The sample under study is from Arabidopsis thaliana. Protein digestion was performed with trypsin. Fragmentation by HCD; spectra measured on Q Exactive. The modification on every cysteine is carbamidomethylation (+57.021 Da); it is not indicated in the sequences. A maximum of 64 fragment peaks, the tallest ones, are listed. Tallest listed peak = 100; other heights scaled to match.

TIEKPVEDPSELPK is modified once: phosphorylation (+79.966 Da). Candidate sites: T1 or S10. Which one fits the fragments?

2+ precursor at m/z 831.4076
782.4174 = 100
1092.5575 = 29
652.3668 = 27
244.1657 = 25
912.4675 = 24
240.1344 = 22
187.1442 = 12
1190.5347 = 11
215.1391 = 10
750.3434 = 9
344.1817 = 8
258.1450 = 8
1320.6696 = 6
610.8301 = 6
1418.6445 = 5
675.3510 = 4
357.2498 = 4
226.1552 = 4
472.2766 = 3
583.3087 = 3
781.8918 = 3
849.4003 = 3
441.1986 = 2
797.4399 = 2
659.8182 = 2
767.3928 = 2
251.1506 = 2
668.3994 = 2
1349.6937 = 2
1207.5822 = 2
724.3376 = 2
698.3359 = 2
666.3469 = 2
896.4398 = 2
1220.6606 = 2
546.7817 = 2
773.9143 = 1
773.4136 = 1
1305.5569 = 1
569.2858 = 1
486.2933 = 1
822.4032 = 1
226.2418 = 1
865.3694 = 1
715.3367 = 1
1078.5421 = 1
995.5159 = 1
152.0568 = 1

A modification at S10 accounts for b2 at 215.1391, b8 at 912.4675 and y10 at 1190.5347, whereas one at T1 does not. The site turns out to be S10: TIEKPVEDPS(ph)ELPK.

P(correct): 0.99
Fragment ions:
  187.1442 a2
  215.1391 b2
  226.1552 y2-H2O
  240.1344 int(EK-H2O)
  244.1657 y2
  258.1450 int(EK)
  344.1817 b3
  357.2498 y3
  441.1986 int(PVED)
  472.2766 b4
  486.2933 y4
  546.7817 y10-H3PO4^2
  610.8301 y11-H3PO4^2
  652.3668 y6-H3PO4
  659.8182 y11^2
  668.3994 b6
  675.3510 y12-H3PO4^2
  715.3367 y12-H2O^2
  724.3376 y12^2
  750.3434 y6
  767.3928 y7-H3PO4
  782.4174 parent-H3PO4^2
  797.4399 b7
  822.4032 parent-H2O^2
  865.3694 y7
  896.4398 y8-H3PO4
  912.4675 b8
  1078.5421 b10-H3PO4
  1092.5575 y10-H3PO4
  1190.5347 y10
  1207.5822 b11-H3PO4
  1220.6606 y11-H3PO4
  1305.5569 b11
  1320.6696 b12-H3PO4
  1349.6937 y12-H3PO4
  1418.6445 b12